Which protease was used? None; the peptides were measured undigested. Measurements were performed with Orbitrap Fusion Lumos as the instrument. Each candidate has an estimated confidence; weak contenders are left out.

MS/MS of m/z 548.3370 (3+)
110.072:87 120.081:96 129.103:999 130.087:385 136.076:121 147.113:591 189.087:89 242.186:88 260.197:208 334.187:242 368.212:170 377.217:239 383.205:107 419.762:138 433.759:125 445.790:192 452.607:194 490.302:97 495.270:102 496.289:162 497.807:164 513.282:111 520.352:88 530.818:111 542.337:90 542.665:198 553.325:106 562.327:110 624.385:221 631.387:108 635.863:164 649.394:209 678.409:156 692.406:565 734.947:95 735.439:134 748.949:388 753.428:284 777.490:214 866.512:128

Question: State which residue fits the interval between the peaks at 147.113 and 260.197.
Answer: The residue matching the gap of 113.084 is leucine or isoleucine (L/I), residue mass 113.084.

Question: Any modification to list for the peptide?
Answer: The answer is no.

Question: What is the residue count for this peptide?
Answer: Its length is 13 residues.

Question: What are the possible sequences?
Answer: PREIKEIKEFLLK [0.99]

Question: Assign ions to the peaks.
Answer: 120.081 [Imm-F] | 129.103 [y1-H2O+] | 130.087 [y1-NH3+] | 147.113 [y1+] | 242.186 [y2-H2O+] | 260.197 [y2+] | 368.212 [b6-H2O++] | 377.217 [b6++] | 383.205 [b3+] | 433.759 [b7++] | 445.790 [y7++] | 496.289 [b4+] | 497.807 [b8++] | 520.352 [y4+] | 542.337 [precursor-H2O+++] | 542.665 [precursor-NH3+++] | 553.325 [b9-H2O++] | 562.327 [b9++] | 624.385 [b5+] | 631.387 [y5-H2O+] | 635.863 [b10++] | 649.394 [y5+] | 692.406 [b11++] | 748.949 [b12++] | 753.428 [b6+] | 777.490 [y6+] | 866.512 [b7+]